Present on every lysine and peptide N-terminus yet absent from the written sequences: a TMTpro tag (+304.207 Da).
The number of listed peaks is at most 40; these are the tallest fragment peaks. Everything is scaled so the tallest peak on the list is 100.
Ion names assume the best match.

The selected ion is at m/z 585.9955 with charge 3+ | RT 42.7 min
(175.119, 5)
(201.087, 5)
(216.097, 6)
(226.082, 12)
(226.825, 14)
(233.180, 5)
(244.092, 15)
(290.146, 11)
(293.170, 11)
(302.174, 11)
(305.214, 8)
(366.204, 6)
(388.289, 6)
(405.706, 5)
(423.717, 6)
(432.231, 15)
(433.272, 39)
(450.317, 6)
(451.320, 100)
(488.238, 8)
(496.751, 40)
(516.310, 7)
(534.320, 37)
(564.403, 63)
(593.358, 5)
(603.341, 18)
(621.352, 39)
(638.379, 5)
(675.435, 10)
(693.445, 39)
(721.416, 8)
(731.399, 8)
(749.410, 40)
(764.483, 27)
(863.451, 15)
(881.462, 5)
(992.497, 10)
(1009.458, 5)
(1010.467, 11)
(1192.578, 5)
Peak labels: [(451.320, "y1"), (564.403, "y2"), (693.445, "y3"), (764.483, "y4"), (433.272, "b1"), (534.320, "b2"), (621.352, "b3"), (749.410, "b4"), (863.451, "b5"), (992.497, "b6"), (1192.578, "b8"), (675.435, "y3-H2O"), (516.310, "b2-H2O"), (603.341, "b3-H2O"), (731.399, "b4-H2O"), (593.358, "a3"), (721.416, "a4"), (201.087, "int(EA)"), (216.097, "int(SQ)"), (226.082, "int(NE-H2O)"), (244.092, "int(NE)"), (305.214, "whole tag")]
Interpretation: QTSQNEAELK
Confidence in the match: 0.99
Mods: only the fixed ones
Calculated mass: 1754.9660 Da
Error: -0.7 ppm
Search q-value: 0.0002
Stretches of unproven order: none

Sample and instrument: enzyme=trypsin. The mass spectrometer used for acquisition was Orbitrap Fusion Lumos.